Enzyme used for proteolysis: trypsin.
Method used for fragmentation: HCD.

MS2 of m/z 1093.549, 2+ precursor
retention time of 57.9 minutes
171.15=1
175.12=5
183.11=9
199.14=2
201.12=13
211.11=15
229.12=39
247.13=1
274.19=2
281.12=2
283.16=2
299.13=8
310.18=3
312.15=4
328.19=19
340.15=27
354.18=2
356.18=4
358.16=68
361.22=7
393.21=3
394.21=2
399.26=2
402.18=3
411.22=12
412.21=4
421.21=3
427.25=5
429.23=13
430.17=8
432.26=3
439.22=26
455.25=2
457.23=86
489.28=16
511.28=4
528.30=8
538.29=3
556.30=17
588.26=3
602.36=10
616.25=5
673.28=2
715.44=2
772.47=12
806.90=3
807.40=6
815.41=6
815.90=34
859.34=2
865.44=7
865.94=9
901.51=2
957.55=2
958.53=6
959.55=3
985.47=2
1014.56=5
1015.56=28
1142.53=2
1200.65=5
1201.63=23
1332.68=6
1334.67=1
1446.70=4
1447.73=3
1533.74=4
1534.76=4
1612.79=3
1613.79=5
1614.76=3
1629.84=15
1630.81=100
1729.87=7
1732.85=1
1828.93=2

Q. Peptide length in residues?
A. Residues: 21.

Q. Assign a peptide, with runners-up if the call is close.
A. EVEVVPSNMWGGQ[Deamidated]GLLGASVR (very strong, 99%)

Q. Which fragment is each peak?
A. y1 at 175.12, y2 at 274.19, y3 at 361.22, y4 at 432.26, y5 at 489.28, y6 at 602.36, y7 at 715.44, y8 at 772.47, y9 at 901.51, y10 at 958.53, y11 at 1015.56, y12 at 1201.63, y13 at 1332.68, y14 at 1446.70, y15 at 1533.74, y16 at 1630.81, y16++ at 815.90, y17 at 1729.87, y17++ at 865.44, y18 at 1828.93, b2 at 229.12, b3 at 358.16, b4 at 457.23, b5 at 556.30, b9 at 985.47, y16-H2O at 1612.79, y16-H2O++ at 806.90, y16-NH3++ at 807.40, b2-H2O at 211.11, b3-H2O at 340.15, b4-H2O at 439.22, b5-H2O at 538.29, a2 at 201.12, a4 at 429.23, a5 at 528.30, internal VV-CO at 171.15, internal VV at 199.14, internal PSN-H2O at 281.12, internal PSN at 299.13, internal VEV-H2O at 310.18, internal VEV at 328.19, internal VEVV at 427.25, internal PSNM at 430.17, internal PSNMW at 616.25, internal PSNMWG at 673.28, y17++ M+1 at 865.94, y16-H2O M+1 at 1613.79

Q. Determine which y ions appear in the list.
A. y1, y2, y3, y4, y5, y6, y7, y8, y9, y10, y11, y12, y13, y14, y15, y16, y17 and y18.

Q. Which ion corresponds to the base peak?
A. The m/z 1630.81 peak is y16, meaning the last 16 residues (PSNMWGGQGLLGASVR), charge 1+.

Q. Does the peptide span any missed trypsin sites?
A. Count: 0.